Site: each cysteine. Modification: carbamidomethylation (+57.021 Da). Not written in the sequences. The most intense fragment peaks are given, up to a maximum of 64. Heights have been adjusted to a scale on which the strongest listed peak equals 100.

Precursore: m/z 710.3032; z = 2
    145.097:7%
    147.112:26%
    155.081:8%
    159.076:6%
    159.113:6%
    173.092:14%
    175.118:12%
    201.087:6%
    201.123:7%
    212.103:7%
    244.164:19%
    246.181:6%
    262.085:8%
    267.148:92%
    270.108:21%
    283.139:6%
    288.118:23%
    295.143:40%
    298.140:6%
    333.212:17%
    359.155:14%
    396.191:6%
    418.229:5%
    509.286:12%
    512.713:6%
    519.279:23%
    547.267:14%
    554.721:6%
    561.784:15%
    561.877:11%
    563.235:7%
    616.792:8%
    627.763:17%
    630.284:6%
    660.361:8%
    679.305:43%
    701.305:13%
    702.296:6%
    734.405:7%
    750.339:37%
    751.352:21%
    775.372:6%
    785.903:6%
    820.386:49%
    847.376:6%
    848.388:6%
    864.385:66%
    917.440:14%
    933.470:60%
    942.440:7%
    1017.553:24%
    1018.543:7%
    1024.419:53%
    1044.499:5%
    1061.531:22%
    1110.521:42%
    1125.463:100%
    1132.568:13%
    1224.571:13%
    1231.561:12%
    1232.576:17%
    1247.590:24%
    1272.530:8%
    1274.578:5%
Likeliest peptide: FFTCNACGESVK [very strong]
Modifications: only the fixed ones; Formula: C60H90N16O20S2; Explained intensity: 47%; Backbone bonds with an ion: 10 of 11; Protein match: Cell growth-regulating nucleolar protein (LYAR, Q9NX58); Location: 3-14; Order taken from the database: G8-E9
Peak identities:
m/z 147.11: y1+
m/z 246.18: y2+
m/z 262.09: internal-TC
m/z 267.15: a2+
m/z 295.14: b2+
m/z 333.21: y3+
m/z 396.19: b3+
m/z 512.71: y9++
m/z 519.28: y5+
m/z 554.72: y10-NH3++
m/z 563.24: y10++
m/z 627.76: y11-H2O++
m/z 679.31: y6+
m/z 750.34: y7+
m/z 864.39: y8+
m/z 1024.42: y9+
m/z 1125.46: y10+
m/z 1272.53: y11+

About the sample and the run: Sample: Homo sapiens. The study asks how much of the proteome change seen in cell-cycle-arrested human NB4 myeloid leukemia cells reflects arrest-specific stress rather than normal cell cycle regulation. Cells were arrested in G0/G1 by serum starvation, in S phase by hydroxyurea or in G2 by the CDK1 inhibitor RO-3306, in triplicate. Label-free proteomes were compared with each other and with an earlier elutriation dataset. Sample conditions: strain: NB4; material: cells; medium: RPMI-1640; method: label-free nanoLC-MS/MS, Q Exactive, Top10 HCD. The spectra were recorded with HCD fragmentation.